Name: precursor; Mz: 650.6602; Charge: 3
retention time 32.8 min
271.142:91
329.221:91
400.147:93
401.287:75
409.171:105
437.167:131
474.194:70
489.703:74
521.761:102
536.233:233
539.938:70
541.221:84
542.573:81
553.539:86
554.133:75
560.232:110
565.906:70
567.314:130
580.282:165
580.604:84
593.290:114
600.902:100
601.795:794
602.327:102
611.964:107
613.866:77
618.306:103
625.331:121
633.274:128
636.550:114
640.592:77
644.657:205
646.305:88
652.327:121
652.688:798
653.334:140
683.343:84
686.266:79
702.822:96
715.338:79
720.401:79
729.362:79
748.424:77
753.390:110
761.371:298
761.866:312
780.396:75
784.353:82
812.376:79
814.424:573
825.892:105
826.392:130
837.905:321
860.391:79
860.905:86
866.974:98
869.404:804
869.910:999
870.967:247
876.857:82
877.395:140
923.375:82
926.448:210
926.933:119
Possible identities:
#1 VISEGYVPPIHDFTM(+15.99)TK - fairly confident
Chemical formula: C89H136N20O27S
Monoisotopic mass: 1948.9605 Da
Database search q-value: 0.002
Observed mass: 1948.959 Da
Order taken from the database: V1-I2, G5-V7, P8-K17
Identified fragments: 869.910 is y15++ M+1, 869.404 is y15++, 601.795 is y10++, 761.866 is y13++ M+1, 761.371 is y13++, 644.657 is precursor-H2O+++, 877.395 is y7-H2O, 437.167 is internal-SEGY, 826.392 is y14++ M+1, 593.290 is y10-NH3++, 825.892 is y14++, 860.905 is y15-NH3++, 860.391 is y15-H2O++

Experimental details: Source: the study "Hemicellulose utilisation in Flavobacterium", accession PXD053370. Organism(s): Flavobacterium sp. F52. Recorded for this sample: strain: DSM2064 (UW101); material: whole cells; medium: minimal A medium with xyloglucan. Proteins were proteolysed with trypsin. Data were collected on Orbitrap Fusion.